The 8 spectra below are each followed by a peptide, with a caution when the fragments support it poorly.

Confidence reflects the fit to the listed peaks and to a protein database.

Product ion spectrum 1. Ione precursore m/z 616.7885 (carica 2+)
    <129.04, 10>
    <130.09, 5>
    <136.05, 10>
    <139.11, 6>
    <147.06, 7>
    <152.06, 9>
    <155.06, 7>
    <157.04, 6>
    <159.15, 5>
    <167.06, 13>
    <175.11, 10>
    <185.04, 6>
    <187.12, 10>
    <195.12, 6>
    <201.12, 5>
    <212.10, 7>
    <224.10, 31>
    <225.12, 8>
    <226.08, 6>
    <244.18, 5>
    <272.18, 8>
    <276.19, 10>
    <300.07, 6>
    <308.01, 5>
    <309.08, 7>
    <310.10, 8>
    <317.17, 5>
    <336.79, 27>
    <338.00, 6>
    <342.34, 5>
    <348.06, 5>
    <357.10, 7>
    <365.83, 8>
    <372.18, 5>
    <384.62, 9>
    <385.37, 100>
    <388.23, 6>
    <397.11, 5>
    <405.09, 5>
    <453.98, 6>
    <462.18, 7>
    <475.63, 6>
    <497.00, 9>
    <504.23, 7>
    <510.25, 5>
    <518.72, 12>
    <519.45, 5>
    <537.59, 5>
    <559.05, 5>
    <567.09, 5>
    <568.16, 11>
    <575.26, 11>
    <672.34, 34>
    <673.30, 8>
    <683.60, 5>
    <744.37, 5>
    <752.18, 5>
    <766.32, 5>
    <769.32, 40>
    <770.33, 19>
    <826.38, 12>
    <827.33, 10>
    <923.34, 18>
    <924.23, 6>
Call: AAS(+79.97)PGPPGLETR (confidence 99%)
Modified residues: phosphorylation on S3 | Protein's organism: Mus musculus
Marked peaks: y1 = 175.11; y2 = 276.19; y3 = 405.09; y5 = 575.26; y6 = 672.34; y6(2+) = 336.79; y7 = 769.32; y7(2+) = 385.37; y8 = 826.38; y9 = 923.34; b3 = 310.10; y1-H2O = 157.04; y3-NH3 = 388.23; y10-H3PO4(2+) = 497.00; b3-H3PO4 = 212.10; b4-H3PO4 = 309.08; prec-H3PO4(2+) = 568.16; y6+i = 673.30; y7+i = 770.33; y9+i = 924.23

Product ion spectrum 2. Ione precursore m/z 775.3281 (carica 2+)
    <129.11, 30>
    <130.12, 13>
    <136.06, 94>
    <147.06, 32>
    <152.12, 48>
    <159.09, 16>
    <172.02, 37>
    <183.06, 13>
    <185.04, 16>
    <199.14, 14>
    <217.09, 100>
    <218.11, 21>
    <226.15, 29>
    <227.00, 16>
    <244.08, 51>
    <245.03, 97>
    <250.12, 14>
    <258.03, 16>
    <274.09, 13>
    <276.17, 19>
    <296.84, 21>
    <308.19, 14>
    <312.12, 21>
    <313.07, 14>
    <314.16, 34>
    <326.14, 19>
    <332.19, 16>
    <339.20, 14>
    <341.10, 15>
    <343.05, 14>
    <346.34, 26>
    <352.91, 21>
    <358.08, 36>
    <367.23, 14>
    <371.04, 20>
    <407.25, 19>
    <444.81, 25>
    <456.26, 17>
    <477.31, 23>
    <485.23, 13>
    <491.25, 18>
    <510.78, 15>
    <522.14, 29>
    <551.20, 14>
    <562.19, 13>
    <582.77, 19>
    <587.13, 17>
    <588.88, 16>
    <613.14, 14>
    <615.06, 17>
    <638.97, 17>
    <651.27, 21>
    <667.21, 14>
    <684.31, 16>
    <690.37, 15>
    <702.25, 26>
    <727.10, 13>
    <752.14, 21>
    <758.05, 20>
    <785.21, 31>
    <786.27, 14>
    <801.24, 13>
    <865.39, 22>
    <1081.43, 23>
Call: MLS(+79.97)GSELTEDYPK (confidence 70%); MLSGS(+79.97)ELTEDYPK (confidence 25%)
Localization is not certain.
Protein's organism: Mus musculus
Marked peaks (first sequence): y1 = 147.06; y2 = 244.08; y3 = 407.25; y4 = 522.14; y5 = 651.27; y6 = 752.14; y7 = 865.39; y9 = 1081.43; b2 = 245.03; y1-H2O = 129.11; b3-H3PO4 = 314.16; b4-H3PO4 = 371.04; b6-H3PO4 = 587.13; b6-H2O = 667.21; b8-H3PO4 = 801.24; a2 = 217.09; immonium Y = 136.06

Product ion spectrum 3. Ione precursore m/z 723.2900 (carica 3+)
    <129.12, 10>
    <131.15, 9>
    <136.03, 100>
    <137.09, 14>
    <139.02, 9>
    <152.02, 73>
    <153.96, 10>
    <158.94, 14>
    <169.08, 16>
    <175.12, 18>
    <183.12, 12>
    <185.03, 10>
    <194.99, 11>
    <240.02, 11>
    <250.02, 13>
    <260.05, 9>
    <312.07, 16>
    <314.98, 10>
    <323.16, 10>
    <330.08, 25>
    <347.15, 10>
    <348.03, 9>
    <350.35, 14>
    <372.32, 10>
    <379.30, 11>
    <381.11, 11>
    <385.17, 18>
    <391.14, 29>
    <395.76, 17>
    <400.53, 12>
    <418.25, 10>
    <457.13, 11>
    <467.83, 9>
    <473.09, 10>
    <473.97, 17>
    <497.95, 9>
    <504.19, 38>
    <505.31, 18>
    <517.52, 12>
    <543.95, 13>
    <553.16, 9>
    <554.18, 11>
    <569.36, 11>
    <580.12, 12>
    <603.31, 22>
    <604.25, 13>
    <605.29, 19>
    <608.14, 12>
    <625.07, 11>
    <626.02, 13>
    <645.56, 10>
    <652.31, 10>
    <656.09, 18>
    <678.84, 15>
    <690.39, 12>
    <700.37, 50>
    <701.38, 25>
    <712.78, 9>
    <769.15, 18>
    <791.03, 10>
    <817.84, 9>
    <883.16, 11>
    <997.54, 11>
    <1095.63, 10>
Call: ASSGDIS(+79.97)PYDNNS(+79.97)PVLSER (confidence 85%); ASS(+79.97)GDISPYDNNS(+79.97)PVLSER (confidence 10%)
Localization is not certain.
Modified residues: phosphorylation on S7 and phosphorylation on S13 | Protein's organism: Mus musculus
Marked peaks (first sequence): y1 = 175.12; y3 = 391.14; y4 = 504.19; y5 = 603.31; y6 = 700.37; b2 = 158.94; b4(2+) = 152.02; b5 = 418.25; b18(2+) or y9-H3PO4 = 997.54; immonium Y = 136.03; y4+i = 505.31; y6+i = 701.38

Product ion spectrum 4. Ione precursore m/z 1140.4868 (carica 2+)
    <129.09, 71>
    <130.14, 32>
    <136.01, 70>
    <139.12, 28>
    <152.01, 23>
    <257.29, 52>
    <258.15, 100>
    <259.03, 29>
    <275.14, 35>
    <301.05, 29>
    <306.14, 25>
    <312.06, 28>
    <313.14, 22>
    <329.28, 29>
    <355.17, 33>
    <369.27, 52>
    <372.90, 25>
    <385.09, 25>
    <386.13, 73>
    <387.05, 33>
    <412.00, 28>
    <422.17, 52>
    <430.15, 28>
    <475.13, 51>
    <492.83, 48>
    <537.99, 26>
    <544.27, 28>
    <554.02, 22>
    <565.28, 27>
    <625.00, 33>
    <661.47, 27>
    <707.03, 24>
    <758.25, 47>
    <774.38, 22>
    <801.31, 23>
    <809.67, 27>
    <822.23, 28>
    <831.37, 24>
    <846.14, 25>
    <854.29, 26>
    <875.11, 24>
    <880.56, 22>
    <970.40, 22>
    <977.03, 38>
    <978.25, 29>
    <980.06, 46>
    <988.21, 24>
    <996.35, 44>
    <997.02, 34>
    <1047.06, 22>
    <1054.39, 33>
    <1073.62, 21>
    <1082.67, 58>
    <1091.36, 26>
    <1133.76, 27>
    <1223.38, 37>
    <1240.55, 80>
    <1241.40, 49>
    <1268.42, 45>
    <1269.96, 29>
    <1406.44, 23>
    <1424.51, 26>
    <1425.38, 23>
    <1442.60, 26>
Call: not identified

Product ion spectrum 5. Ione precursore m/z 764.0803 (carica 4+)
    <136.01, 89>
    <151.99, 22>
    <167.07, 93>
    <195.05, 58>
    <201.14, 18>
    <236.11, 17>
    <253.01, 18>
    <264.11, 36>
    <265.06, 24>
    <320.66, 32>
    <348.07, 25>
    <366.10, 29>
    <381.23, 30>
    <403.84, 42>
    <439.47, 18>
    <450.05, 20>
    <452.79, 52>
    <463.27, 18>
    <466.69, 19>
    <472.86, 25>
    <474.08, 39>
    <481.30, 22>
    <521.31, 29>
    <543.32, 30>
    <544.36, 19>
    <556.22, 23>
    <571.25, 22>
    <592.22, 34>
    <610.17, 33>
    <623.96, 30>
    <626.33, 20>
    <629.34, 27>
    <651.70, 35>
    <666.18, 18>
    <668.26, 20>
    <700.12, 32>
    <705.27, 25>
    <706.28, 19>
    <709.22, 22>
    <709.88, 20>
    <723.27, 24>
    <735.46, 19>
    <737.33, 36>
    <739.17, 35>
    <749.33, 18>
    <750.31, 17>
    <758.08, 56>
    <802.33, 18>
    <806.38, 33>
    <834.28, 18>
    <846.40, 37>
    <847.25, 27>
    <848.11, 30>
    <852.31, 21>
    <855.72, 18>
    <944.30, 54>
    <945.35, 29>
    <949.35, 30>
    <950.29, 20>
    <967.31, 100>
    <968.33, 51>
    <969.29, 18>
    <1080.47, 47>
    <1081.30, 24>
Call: EVHDELEDLPS(+79.97)PPPPLS(+79.97)PPPTTS(+79.97)PHK (confidence 90%); EVHDELEDLPS(+79.97)PPPPLS(+79.97)PPPT(+79.97)TSPHK (confidence 5%)
Localization is not certain.
Modified residues: phosphorylation on S11, phosphorylation on S17 and phosphorylation on S23 | Protein's organism: Mus musculus
Marked peaks (first sequence): y3 = 381.23; y8 = 944.30; y9(2+) = 521.31; y15(2+) = 855.72; b3 = 366.10; b5 = 610.17; b6 = 723.27; b7 = 852.31; b8 = 967.31; b9 = 1080.47; y7-H3PO4 = 749.33; y8-H3PO4 = 846.40; b3-H2O = 348.07; b5-H2O = 592.22; b6-H2O = 705.27; b7-H2O = 834.28; b8-H2O = 949.35; b11-H3PO4(2+) = 623.96; a2 = 201.14; y13(2+) or y14-H3PO4(2+) = 758.08; prec-H3PO4(4+) = 739.17; y8+i = 945.35; b8-H2O+i = 950.29; b8+i = 968.33; b9+i = 1081.30

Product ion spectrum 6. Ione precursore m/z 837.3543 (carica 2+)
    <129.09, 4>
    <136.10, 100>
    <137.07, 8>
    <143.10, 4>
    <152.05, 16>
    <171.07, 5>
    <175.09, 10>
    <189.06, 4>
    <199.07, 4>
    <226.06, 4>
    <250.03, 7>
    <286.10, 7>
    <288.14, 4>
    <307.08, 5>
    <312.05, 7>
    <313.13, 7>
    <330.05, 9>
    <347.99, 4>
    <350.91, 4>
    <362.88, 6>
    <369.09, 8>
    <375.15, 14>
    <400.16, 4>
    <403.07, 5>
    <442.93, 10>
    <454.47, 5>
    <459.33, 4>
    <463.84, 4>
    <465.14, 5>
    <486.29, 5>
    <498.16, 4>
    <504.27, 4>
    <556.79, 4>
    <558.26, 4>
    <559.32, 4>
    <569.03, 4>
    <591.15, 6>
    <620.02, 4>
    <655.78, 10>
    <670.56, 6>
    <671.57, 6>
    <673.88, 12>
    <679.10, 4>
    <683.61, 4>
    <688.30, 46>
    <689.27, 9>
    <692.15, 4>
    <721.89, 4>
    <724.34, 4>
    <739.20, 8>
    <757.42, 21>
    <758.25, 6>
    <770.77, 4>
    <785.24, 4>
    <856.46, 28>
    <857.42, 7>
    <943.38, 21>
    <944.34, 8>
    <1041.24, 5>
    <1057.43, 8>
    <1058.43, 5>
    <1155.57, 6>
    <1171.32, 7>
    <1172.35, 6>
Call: ESSTNNSVS(+79.97)PSESLR (confidence 95%)
Modified residues: phosphorylation on S9 | Protein's organism: Mus musculus
Marked peaks: y1 = 175.09; y2 = 288.14; y3 = 375.15; y4 = 504.27; y5 = 591.15; y6 = 688.30; y10 = 1155.57; y4-H2O = 486.29; y7-H3PO4 = 757.42; y8-H3PO4 = 856.46; y9-H3PO4 = 943.38; y10-H3PO4 = 1057.43; b2-H2O = 199.07; b3-H2O = 286.10; a2 = 189.06; y6+i = 689.27; y7-H3PO4+i = 758.25; y8-H3PO4+i = 857.42; y9-H3PO4+i = 944.34; y10-H3PO4+i = 1058.43

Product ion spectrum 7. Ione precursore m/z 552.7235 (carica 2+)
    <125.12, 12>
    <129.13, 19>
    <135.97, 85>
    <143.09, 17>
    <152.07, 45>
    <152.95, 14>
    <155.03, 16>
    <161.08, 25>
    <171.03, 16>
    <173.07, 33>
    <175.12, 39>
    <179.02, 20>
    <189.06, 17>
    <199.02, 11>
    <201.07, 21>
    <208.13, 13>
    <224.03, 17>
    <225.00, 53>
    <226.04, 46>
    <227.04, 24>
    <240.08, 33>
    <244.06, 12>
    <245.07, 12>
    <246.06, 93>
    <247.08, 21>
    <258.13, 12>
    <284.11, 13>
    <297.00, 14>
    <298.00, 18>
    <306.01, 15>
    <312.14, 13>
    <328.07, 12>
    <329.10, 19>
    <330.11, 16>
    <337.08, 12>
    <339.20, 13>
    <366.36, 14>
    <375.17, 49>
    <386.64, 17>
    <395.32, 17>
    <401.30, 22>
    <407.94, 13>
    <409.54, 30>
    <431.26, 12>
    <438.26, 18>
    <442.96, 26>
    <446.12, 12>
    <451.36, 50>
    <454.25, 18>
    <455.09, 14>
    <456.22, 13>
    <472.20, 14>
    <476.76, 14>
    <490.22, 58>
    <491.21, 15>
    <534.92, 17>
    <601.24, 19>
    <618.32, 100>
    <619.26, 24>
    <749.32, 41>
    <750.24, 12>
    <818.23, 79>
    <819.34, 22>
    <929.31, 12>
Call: STS(+79.97)MQDTVR (confidence 90%); S(+79.97)TSMQDTVR (confidence 5%)
Localization is not certain.
Modified residues: phosphorylation on S3 | Protein's organism: Mus musculus
Marked peaks (first sequence): y1 = 175.12; y3 = 375.17; y4 = 490.22; y4(2+) = 246.06; y5 = 618.32; y6 = 749.32; b2 = 189.06; y4-H2O = 472.20; y5-NH3 = 601.24; y7-H3PO4 = 818.23; b2-H2O = 171.03; b3-H3PO4 = 258.13; a2 = 161.08; a3 = 328.07; y4+i = 491.21; y5+i = 619.26; y6+i = 750.24; y7-H3PO4+i = 819.34

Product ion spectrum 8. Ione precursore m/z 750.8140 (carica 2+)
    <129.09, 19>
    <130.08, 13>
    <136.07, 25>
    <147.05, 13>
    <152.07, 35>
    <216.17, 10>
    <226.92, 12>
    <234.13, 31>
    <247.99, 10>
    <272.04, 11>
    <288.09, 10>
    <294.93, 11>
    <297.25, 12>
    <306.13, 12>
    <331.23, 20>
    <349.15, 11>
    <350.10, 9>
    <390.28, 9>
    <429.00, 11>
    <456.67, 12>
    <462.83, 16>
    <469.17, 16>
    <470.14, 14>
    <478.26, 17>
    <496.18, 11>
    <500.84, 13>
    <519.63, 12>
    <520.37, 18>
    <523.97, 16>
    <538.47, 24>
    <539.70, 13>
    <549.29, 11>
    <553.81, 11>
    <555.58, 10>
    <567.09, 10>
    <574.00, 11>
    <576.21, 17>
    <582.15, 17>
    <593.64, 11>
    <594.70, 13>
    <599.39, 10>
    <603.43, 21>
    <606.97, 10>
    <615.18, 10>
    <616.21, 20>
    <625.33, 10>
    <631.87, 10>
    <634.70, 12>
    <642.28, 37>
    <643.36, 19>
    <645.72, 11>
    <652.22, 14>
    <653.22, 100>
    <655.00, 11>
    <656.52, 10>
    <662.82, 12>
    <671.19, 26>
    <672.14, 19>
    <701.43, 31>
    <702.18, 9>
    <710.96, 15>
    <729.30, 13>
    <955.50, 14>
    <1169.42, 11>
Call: RAS(+79.97)TEDSPEVDSK (confidence 85%); RAST(+79.97)EDSPEVDSK (confidence 10%)
Localization is not certain.
Modified residues: phosphorylation on S3 | Protein's organism: Mus musculus
Marked peaks (first sequence): y1 = 147.05; y2 = 234.13; y3 = 349.15; y10(2+) = 553.81; b4 = 496.18; b5 = 625.33; y2-H2O = 216.17; y3-H2O = 331.23; b3-H3PO4 = 297.25; b6-H3PO4 = 642.28; b7-H3PO4 = 729.30; b9-H3PO4 = 955.50; b11-H3PO4 = 1169.42; a1 or y1-H2O = 129.09; b4-H2O or b9-H3PO4(2+) = 478.26; prec-H3PO4(2+) = 701.43; b6-H3PO4+i = 643.36

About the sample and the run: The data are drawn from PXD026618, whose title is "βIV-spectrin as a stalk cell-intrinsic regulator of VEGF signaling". Sample: Mus musculus. MS instrument: Orbitrap Fusion Lumos. Expect fragment mass errors of up to 0.5 m/z.